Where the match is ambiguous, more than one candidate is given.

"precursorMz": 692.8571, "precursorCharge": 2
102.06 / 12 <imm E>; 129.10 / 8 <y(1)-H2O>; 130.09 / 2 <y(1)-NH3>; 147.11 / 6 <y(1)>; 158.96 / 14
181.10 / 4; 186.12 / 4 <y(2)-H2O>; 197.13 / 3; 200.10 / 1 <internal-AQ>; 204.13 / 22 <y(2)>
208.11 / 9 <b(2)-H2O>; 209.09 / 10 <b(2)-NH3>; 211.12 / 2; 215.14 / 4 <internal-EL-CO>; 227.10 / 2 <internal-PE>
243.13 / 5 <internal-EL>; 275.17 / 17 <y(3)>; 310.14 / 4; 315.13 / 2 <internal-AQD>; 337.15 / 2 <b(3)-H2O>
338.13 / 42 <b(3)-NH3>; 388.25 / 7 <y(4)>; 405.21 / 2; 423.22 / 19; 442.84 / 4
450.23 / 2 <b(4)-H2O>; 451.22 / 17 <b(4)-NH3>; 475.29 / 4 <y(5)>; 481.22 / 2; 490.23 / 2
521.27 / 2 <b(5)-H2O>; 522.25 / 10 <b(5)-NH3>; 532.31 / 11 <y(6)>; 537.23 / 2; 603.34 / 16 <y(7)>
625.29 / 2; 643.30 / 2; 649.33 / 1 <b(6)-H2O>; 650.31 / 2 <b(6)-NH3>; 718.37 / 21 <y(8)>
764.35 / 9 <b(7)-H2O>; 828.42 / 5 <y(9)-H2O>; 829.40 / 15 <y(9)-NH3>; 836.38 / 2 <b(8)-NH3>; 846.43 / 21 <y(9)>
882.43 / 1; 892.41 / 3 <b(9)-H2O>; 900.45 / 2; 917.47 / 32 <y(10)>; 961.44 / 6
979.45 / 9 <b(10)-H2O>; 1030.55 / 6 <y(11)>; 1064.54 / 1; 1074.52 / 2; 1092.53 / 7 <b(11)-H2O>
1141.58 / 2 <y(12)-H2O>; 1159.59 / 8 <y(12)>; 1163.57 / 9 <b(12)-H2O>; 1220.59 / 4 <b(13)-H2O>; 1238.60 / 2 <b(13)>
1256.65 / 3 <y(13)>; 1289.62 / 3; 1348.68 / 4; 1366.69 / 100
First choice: QPELAQDAGSLAGK, very strong, 99%
Molecular formula: C58H97N17O22
Precursor error: +0.2 ppm
Explained intensity: 68%
Taxon: Nitrososphaera viennensis
Observed mass: 1383.700 Da
Order taken from the database: none

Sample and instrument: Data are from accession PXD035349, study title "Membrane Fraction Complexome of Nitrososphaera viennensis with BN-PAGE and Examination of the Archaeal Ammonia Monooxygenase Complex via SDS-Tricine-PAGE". The sample was obtained from Nitrososphaera viennensis EN76. Sample conditions: strain: EN76; material: membrane fraction; medium: freshwater medium with ammonium chloride and pyruvate; setting: continuous bioreactor culture; extract: n-dodecyl-beta-D-maltoside solubilised membrane proteins, gel bands. The enzyme used for digestion was trypsin. Note that the instrument was Q Exactive HF. The software merged each recognised isotope cluster into one peak at charge 1.